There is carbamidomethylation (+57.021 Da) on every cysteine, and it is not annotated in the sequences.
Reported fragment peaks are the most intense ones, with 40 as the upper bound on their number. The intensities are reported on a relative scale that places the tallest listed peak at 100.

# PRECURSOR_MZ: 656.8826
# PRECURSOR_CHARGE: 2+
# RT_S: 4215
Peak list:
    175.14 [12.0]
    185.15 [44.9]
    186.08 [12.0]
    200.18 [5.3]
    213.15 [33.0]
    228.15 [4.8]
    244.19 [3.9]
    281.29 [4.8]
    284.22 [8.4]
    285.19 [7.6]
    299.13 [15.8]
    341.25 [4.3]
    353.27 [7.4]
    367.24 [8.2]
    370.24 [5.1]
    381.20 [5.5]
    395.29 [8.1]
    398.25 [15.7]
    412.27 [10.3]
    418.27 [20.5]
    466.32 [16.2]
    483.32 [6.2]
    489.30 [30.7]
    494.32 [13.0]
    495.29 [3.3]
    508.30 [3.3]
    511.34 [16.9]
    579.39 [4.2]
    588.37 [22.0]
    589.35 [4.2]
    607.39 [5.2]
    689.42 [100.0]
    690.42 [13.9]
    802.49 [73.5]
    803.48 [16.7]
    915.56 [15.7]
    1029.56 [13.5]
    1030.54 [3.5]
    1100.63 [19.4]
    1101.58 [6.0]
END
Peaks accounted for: {"175.14": "y1", "185.15": "a2", "213.15": "b2", "284.22": "b3", "370.24": "a4", "381.20": "b4-NH3", "398.25": "b4", "418.27": "y4", "483.32": "a5", "489.30": "y5", "494.32": "b5-NH3", "495.29": "b5-NH3 M+1", "511.34": "b5", "588.37": "y6", "589.35": "y6 M+1", "607.39": "b6-NH3", "689.42": "y7", "690.42": "y7 M+1", "802.49": "y8", "803.48": "y8 M+1", "915.56": "y9", "1029.56": "y10", "1030.54": "y10 M+1", "1100.63": "y11", "1101.58": "y11 M+1"}
Call: LVANLITVAGADR, 99%
Theoretical neutral mass: 1311.7510 Da
Precursor error: -0.3 ppm
Intensity explained: 81%
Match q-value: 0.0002
Source protein: Ribose-phosphate pyrophosphokinase (prs, A0A147IWS1)

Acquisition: Species in the dataset: Rhizobium sp. Leaf68 and Sphingomonas sp. Leaf257. The proteins were cleaved with trypsin. Acquired on Orbitrap Fusion with HCD. Expect fragment mass errors of up to 0.5 m/z.